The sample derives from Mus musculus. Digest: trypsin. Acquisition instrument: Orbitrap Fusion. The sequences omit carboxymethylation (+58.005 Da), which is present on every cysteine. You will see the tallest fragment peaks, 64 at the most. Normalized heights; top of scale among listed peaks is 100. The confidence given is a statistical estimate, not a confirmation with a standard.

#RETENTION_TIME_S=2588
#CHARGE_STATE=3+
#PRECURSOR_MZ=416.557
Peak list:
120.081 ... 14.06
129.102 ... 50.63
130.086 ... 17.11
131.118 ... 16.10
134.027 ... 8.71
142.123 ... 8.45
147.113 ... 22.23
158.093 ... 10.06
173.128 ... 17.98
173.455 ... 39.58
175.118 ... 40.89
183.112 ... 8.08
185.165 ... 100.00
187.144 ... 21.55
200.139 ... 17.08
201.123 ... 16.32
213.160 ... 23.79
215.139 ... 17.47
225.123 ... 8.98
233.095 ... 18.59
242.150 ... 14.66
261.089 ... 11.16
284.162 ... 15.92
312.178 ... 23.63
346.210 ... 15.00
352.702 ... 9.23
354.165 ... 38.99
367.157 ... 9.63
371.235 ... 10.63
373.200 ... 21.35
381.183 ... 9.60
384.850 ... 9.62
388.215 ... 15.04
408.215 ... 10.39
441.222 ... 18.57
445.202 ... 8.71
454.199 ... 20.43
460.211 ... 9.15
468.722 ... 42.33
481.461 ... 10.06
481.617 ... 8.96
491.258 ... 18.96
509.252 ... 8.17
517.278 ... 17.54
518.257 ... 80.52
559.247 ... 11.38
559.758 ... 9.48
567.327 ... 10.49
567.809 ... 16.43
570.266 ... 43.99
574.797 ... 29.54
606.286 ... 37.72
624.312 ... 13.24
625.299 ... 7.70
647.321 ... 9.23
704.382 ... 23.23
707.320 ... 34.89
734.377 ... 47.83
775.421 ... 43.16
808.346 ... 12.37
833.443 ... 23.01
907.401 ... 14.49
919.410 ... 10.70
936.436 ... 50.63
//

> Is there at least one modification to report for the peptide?
Modifications to report: none.

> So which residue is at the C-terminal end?
The residue is lysine (K).

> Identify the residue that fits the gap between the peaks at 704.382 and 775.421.
The gap equals 71.039 and corresponds to alanine (A), which has a residue mass of 71.037.

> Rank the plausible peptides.
VLVCAHRYTK (confidence 99%)

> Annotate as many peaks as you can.
- y1-H2O, 129.10
- y1-NH3, 130.09
- y1, 147.11
- a2, 185.17
- b2, 213.16
- y4(2+), 284.16
- y6(2+), 388.22
- y7-NH3(2+), 460.21
- y7(2+), 468.72
- y8-H2O(2+), 509.25
- y8(2+), 518.26
- y4, 567.33
- y9(2+), 574.80
- y5, 704.38
- y6, 775.42
- y7-NH3, 919.41
- y7, 936.44

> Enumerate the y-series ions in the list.
y1, y4, y5, y6, y7, y8 and y9.

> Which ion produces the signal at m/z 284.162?
The annotation at m/z 284.162 is y4(2+), which stands for the last 4 residues (RYTK), charge 2+.

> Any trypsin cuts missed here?
1, namely after R7.

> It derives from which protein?
Integrin alpha-3 (Itga3, Q62470), residues 137 to 146.